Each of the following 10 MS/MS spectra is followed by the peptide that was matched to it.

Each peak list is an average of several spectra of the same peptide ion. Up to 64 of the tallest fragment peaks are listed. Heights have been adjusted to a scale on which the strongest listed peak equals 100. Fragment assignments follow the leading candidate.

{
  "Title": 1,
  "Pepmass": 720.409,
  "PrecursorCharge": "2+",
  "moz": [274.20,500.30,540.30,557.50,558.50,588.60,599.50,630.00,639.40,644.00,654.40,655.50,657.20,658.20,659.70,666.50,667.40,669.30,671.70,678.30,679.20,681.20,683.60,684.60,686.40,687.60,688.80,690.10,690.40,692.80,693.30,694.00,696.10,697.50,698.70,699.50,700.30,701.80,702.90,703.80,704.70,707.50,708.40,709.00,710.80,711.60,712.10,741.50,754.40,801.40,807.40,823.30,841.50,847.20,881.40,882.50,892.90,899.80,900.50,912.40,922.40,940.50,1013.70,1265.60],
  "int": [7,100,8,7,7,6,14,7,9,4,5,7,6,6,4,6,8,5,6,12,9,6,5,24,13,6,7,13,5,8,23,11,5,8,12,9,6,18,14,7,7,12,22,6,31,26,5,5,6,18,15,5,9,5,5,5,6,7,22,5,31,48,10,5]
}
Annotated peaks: 274.20 (y2); 500.30 (y4); 599.50 (y5); 686.40 (y6); 801.40 (y7); 900.50 (y8); 1013.70 (y9); 540.30 (b5); 639.40 (b6); 754.40 (b7); 841.50 (b8); 940.50 (b9); 1265.60 (b12); 669.30 (y6-NH3); 882.50 (y8-H2O); 687.60 (y6 M+1)
Plausible peptides:
  LAEIIVDSVPEVR (0.99)
PTMs: none

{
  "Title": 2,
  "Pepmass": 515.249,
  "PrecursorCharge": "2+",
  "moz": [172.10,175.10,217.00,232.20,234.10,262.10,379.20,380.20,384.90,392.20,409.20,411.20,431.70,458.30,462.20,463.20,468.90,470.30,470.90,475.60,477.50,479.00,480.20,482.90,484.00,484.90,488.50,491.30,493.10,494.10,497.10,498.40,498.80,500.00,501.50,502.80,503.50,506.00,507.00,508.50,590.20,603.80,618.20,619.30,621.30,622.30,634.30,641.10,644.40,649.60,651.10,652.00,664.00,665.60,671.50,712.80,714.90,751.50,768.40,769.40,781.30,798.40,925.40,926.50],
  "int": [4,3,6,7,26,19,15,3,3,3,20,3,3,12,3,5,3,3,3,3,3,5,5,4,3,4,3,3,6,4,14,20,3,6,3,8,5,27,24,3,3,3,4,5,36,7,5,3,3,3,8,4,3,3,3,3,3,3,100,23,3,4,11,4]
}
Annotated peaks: 175.10 (y1); 232.20 (y2); 379.20 (y3); 621.30 (y5); 768.40 (y6); 458.30 (y7++); 262.10 (b2); 409.20 (b3); 798.40 (b6); 392.20 (b3-NH3); 634.30 (b5-NH3); 781.30 (b6-NH3); 234.10 (a2); 380.20 (y3 M+1); 622.30 (y5 M+1); 769.40 (y6 M+1)
Plausible peptides:
  NFFNQFGR (0.99)
PTMs: none

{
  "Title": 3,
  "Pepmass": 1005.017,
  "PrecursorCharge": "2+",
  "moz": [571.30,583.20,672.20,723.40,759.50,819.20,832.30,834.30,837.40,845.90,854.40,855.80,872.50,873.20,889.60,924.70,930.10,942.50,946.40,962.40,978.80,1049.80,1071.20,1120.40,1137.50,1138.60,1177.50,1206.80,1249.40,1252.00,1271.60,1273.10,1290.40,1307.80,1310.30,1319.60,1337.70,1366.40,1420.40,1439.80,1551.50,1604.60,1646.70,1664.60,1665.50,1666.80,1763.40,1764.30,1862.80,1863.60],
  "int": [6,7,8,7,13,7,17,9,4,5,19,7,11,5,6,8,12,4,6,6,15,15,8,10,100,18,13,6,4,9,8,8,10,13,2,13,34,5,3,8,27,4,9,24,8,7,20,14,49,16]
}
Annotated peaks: 832.30 (y7); 1137.50 (y10); 1337.70 (y12); 1666.80 (y15); 834.30 (y15++); 571.30 (b5); 672.20 (b6); 759.50 (b7); 872.50 (b8); 1177.50 (b11); 1551.50 (b14); 1664.60 (b15); 1862.80 (b17); 962.40 (y8-NH3); 1120.40 (y10-NH3); 1319.60 (y12-H2O); 854.40 (b8-H2O); 942.50 (b9-NH3); 1290.40 (b12-H2O); 1646.70 (b15-H2O); 1138.60 (y10 M+1); 1665.50 (b15 M+1)
Plausible peptides:
  NIDDLTSLSAFMDQIVVK (0.99)
PTMs: none

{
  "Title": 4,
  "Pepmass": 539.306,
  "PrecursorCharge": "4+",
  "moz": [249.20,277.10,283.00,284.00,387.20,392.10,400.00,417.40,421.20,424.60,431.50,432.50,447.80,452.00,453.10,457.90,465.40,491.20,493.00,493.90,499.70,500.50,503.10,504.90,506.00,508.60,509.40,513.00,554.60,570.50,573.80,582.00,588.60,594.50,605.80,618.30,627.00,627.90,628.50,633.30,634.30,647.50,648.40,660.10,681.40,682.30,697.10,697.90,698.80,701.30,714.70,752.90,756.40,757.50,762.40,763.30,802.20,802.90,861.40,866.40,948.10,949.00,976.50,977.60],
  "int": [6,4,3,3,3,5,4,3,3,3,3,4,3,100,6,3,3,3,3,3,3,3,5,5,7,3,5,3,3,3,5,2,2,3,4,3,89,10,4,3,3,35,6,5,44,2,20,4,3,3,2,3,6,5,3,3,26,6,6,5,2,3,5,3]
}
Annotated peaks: 633.30 (y5); 452.00 (y7++); 647.50 (y10++); 697.10 (y11++); 802.20 (y13++); 681.40 (y16+++); 277.10 (b2); 762.40 (b6); 861.40 (b7); 249.20 (a2); 627.00 (b10++ or y15+++)
Plausible peptides:
  LYM[Oxidation]KPIVFEDLRPYLLK (0.99)
PTMs: oxidation on M3

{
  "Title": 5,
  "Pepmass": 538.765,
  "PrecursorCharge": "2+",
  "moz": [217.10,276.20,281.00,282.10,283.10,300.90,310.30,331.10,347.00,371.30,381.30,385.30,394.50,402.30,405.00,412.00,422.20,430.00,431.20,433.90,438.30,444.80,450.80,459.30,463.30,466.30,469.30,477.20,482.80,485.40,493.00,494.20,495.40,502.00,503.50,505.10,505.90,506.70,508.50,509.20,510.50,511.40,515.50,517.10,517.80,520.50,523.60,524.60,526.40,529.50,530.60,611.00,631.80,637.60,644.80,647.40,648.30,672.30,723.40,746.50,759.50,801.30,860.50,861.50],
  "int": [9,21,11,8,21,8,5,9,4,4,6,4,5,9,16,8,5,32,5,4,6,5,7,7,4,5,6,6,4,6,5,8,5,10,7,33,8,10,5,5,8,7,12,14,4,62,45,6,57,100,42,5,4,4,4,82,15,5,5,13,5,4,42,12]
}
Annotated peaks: 276.20 (y2); 647.40 (y5); 746.50 (y6); 860.50 (y7); 217.10 (b2); 331.10 (b3); 672.30 (b6); 801.30 (b7); 529.50 (precursor-H2O++); 648.30 (y5 M+1); 861.50 (y7 M+1)
Plausible peptides:
  SENVLEETR (0.99)
PTMs: none

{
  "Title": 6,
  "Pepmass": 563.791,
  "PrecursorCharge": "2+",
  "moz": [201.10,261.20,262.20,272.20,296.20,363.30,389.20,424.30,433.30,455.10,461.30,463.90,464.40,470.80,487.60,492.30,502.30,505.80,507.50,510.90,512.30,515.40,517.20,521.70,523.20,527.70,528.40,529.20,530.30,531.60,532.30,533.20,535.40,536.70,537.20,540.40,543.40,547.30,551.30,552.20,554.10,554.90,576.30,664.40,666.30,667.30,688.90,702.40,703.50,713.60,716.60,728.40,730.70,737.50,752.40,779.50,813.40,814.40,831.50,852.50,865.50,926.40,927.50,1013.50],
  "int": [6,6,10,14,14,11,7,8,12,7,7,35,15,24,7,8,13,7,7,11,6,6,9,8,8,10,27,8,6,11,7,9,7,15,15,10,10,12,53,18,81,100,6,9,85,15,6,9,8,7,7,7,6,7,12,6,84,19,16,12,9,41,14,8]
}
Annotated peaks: 262.20 (y2); 363.30 (y3); 464.40 (y4); 551.30 (y5); 666.30 (y6); 813.40 (y7); 926.40 (y8); 463.90 (y8++); 1013.50 (y9); 507.50 (y9++); 201.10 (b2); 461.30 (b4); 576.30 (b5); 865.50 (b8); 296.20 (b3-H2O); 433.30 (a4); 554.90 (precursor-H2O++); 552.20 (y5 M+1); 667.30 (y6 M+1); 814.40 (y7 M+1); 927.50 (y8 M+1)
Plausible peptides:
  LSLFDSTTSR (0.99)
PTMs: none

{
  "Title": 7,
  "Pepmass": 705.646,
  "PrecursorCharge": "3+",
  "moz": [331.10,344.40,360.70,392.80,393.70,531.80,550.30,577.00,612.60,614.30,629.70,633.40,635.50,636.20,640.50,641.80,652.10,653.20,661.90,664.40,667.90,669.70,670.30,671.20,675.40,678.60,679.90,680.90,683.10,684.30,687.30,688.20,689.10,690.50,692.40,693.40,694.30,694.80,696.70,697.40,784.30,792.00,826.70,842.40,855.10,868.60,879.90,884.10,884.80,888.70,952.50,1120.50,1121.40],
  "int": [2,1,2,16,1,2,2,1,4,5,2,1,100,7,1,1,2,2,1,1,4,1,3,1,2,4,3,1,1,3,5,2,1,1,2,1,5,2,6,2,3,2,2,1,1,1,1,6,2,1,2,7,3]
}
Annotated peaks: 687.30 (y5); 784.30 (y6); 392.80 (y6++); 884.10 (y14++); 952.50 (y15++); 635.50 (y15+++); 667.90 (y16+++); 670.30 (y5-NH3); 671.20 (y5-NH3 M+1); 688.20 (y5 M+1)
Plausible peptides:
  NPHDAFEIEYDPHVEM[Oxidation]R (0.99)
PTMs: oxidation on M16

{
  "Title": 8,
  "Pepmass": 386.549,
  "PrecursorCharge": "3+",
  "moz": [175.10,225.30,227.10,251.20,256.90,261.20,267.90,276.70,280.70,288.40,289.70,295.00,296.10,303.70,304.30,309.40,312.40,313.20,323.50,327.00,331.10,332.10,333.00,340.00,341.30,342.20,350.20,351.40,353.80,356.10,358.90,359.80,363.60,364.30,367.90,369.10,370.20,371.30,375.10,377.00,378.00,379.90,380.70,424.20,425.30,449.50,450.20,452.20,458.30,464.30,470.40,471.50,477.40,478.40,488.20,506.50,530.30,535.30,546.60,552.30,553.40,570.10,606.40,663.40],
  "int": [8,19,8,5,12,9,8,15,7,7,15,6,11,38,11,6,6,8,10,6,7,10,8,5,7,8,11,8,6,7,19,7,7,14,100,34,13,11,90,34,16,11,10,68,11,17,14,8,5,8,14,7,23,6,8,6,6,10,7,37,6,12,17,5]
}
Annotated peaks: 261.20 (y2); 424.20 (y3); 552.30 (y4); 276.70 (y4++); 341.30 (y5++); 251.20 (b2); 364.30 (b3); 477.40 (b4); 606.40 (b5); 303.70 (b5++); 367.90 (b6++); 449.50 (b7++); 535.30 (y4-NH3); 358.90 (b6-H2O++); 425.30 (y3 M+1); 478.40 (b4 M+1); 553.40 (y4 M+1)
Plausible peptides:
  LHILEQYNK (0.99)
PTMs: none

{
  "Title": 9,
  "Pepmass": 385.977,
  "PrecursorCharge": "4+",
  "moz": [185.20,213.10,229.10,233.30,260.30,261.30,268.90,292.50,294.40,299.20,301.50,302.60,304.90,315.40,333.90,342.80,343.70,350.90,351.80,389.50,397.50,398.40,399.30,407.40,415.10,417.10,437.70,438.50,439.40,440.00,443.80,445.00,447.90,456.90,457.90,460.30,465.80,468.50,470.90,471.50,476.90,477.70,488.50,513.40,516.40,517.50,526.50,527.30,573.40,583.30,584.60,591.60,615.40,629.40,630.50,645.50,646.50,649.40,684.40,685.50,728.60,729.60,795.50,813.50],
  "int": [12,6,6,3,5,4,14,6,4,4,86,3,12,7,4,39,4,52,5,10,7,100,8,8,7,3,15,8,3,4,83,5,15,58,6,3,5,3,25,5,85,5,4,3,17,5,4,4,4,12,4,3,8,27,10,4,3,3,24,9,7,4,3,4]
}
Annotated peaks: 260.30 (y2); 583.30 (y5); 684.40 (y6); 813.50 (y7); 407.40 (y7++); 456.90 (y8++); 304.90 (y8+++); 513.40 (y9++); 443.80 (y11+++); 476.90 (y12+++); 213.10 (b2); 516.40 (b4); 629.40 (b5); 728.60 (b6); 398.40 (y7-H2O++); 447.90 (y8-H2O++); 185.20 (a2 or b3++); 342.80 (y6++ or y9+++); 470.90 (b8-H2O++ or y12-H2O+++); 517.50 (b4 M+1); 630.50 (b5 M+1); 685.50 (y6 M+1)
Plausible peptides:
  LVRFLVETGEHIK (0.99)
PTMs: none

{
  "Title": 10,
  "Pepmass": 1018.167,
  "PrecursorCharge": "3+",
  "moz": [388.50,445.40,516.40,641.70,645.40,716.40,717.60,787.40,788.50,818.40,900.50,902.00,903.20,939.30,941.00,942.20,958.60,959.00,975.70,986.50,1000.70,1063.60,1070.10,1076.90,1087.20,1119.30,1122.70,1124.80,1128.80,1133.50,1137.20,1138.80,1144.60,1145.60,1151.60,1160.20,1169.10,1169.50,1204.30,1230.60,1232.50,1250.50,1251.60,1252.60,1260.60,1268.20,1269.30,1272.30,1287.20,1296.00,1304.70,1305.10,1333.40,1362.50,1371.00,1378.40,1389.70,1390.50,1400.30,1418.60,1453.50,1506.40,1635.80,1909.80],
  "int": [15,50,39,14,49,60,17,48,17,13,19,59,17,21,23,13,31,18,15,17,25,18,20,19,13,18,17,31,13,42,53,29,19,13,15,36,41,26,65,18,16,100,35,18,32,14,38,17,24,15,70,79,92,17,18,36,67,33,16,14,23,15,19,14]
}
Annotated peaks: 445.40 (y4); 516.40 (y5); 645.40 (y6); 716.40 (y7); 787.40 (y8); 900.50 (y9); 1144.60 (y11); 902.00 (y16++); 958.60 (y17++); 1371.00 (y24++); 1250.50 (b11); 1635.80 (b14); 1076.90 (b18++); 1133.50 (b19++); 1169.10 (b20++); 1204.30 (b21++); 1269.30 (b22++); 1305.10 (b23++); 1333.40 (b24++); 1389.70 (b25++); 1453.50 (b26++); 1232.50 (b11-H2O); 1124.80 (b19-H2O++); 1160.20 (b20-H2O++); 818.40 (b14++ or b7-H2O); 717.60 (y7 M+1); 788.50 (y8 M+1); 1145.60 (y11 M+1); 1251.60 (b11 M+1)
Plausible peptides:
  LVVFDM[Oxidation]DSTLIQQEC[Carbamidomethyl]IDELAAEAGIQK (0.99)
PTMs: oxidation on M6 and carbamidomethylation on C15

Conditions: The sample is from Schizosaccharomyces pombe. The spectra were recorded with CID fragmentation. The fragment scans are low resolution (about ±0.5 m/z).